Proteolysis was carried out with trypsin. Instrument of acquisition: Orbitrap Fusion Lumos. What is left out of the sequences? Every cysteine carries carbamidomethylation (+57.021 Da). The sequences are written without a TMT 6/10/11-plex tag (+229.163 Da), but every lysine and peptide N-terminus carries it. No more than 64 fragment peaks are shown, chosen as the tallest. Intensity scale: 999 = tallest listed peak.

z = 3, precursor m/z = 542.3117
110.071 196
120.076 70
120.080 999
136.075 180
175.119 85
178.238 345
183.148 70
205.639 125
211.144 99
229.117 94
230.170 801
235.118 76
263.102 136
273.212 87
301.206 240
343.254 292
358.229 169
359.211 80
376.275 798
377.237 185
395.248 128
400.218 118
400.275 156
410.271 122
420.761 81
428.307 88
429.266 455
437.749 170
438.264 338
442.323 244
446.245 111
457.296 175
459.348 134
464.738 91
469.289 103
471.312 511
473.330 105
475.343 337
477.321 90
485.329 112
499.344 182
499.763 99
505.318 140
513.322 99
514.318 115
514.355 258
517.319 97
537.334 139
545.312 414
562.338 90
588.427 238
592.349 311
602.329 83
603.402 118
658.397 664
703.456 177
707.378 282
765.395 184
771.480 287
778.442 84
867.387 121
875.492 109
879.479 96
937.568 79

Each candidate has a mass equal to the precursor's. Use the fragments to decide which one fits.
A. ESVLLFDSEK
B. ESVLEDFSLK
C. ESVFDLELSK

A. Match counts for b and y ions: 9 for A, 5 for B and 4 for C.

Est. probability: 99%
Assignments:
m/z 120.080: imm F
m/z 230.170: cleaved tag
m/z 359.211: b1
m/z 376.275: y1
m/z 446.245: b2
m/z 505.318: y2
m/z 517.319: a3
m/z 545.312: b3
m/z 592.349: y3
m/z 658.397: b4
m/z 707.378: y4
m/z 771.480: b5